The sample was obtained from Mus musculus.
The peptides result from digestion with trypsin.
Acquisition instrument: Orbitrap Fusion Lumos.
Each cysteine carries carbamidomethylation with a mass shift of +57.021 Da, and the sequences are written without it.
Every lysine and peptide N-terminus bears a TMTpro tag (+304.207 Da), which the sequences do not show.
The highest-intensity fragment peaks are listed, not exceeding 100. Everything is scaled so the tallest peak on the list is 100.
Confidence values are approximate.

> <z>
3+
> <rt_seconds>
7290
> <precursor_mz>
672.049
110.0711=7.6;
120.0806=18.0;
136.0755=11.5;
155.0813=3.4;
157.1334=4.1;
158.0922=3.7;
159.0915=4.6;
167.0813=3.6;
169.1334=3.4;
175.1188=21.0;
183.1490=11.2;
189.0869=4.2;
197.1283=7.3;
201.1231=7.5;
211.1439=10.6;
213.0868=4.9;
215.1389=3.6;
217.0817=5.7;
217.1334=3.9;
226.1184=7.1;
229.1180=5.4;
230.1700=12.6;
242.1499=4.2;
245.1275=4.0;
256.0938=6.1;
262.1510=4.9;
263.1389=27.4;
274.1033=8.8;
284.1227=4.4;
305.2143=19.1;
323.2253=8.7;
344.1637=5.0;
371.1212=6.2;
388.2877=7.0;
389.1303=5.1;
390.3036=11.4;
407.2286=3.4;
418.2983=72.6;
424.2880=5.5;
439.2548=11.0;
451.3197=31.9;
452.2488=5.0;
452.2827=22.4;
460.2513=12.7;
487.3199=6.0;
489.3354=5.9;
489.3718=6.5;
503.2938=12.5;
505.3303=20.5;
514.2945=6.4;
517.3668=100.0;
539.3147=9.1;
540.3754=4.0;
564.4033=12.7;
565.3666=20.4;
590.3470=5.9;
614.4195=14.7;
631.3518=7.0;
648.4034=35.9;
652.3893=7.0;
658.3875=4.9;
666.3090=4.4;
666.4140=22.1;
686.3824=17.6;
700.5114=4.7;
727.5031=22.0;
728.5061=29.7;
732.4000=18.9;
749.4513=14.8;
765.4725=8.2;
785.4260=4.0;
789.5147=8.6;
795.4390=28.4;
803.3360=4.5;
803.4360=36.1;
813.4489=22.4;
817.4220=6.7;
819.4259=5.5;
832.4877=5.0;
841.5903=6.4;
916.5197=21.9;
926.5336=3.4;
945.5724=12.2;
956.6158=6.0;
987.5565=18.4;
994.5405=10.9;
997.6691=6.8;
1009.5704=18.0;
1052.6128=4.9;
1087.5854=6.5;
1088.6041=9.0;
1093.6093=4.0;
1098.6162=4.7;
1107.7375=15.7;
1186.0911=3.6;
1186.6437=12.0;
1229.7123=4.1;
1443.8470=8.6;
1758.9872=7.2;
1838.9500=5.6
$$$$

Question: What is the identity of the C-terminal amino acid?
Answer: Arginine, i.e. R.

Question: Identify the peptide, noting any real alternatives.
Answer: FLTM[Oxidation]LTAIATQGAISR
Chance of being right: 99%
Could also be: none in contention

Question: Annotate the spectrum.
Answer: 120.08 = imm. F, 158.09 = y1-NH3, 175.12 = y1, 242.15 = internal GAI, 245.13 = y2-NH3, 262.15 = y2, 305.21 = whole tag, 424.29 = a1, 452.28 = b1, 503.29 = y5, 565.37 = b2, 631.35 = y6, 648.40 = b3-H2O, 666.41 = b3, 732.40 = y7, 749.45 = b4-CH4SO, 785.43 = y8-H2O, 795.44 = b4-H2O, 803.44 = y8, 813.45 = b4, 916.52 = y9, 926.53 = b5, 987.56 = y10, 1009.57 = b6-H2O, 1088.60 = y11, 1098.62 = b7

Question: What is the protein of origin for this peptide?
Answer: Neuropilin-2 (Nrp2, O35375), residues 335 to 350.